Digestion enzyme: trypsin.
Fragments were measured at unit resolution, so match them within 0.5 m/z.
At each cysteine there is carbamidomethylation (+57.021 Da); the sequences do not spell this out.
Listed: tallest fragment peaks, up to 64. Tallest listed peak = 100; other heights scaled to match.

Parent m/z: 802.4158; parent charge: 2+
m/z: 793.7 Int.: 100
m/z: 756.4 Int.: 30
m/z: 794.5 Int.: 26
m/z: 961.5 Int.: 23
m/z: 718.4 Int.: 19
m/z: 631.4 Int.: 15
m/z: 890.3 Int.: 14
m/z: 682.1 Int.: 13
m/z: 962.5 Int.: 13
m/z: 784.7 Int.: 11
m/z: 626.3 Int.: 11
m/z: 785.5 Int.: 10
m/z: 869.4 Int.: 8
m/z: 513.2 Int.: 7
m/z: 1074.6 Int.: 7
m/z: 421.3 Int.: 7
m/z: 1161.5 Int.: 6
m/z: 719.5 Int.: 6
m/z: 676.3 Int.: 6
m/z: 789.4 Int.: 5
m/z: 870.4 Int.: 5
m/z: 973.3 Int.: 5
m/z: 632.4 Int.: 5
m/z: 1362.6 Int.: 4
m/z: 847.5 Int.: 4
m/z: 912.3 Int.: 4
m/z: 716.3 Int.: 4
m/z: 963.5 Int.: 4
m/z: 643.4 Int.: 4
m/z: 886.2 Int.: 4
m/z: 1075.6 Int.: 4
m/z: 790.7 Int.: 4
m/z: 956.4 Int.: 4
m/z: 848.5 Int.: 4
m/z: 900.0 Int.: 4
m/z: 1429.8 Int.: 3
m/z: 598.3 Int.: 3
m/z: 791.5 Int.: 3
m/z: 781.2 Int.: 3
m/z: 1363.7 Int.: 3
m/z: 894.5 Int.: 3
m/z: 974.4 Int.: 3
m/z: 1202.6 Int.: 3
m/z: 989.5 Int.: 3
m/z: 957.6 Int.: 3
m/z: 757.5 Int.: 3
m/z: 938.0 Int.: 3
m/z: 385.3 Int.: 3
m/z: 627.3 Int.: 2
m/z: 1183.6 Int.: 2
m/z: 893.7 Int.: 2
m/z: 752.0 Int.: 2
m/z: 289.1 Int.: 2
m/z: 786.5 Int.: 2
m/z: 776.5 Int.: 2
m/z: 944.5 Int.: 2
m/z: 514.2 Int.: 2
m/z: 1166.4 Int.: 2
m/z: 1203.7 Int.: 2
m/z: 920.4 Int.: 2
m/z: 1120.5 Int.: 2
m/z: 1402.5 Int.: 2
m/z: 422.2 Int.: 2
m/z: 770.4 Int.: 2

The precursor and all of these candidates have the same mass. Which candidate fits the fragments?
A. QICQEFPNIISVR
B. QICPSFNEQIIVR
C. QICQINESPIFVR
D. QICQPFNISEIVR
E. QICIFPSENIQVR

QICQINESPIFVR, labeled C. b and y ions matched to peaks: 5 for A, 6 for B, 15 for C, 7 for D and 4 for E.

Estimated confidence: 99%
Assignments: 793.7 is precursor-H2O(2+) | 961.5 is y(8) | 718.4 is y(6) | 631.4 is y(5) | 682.1 is y(11)(2+) | 962.5 is y(8)+i | 626.3 is b(5)-NH3 | 869.4 is b(7)-NH3 | 513.2 is b(4)-NH3 | 1074.6 is y(9) | 421.3 is y(3) | 719.5 is y(6)+i | 870.4 is b(7)-NH3+i | 632.4 is y(5)+i | 1362.6 is y(11) | 847.5 is y(7) | 643.4 is b(5) | 1075.6 is y(9)+i | 956.4 is b(8)-NH3 | 1429.8 is b(12) | 1363.7 is y(11)+i | 1202.6 is y(10) | 385.3 is b(3)-NH3 | 627.3 is b(5)-NH3+i | 1183.6 is b(10) | 944.5 is y(8)-NH3 | 514.2 is b(4)-NH3+i | 1203.7 is y(10)+i | 422.2 is y(3)+i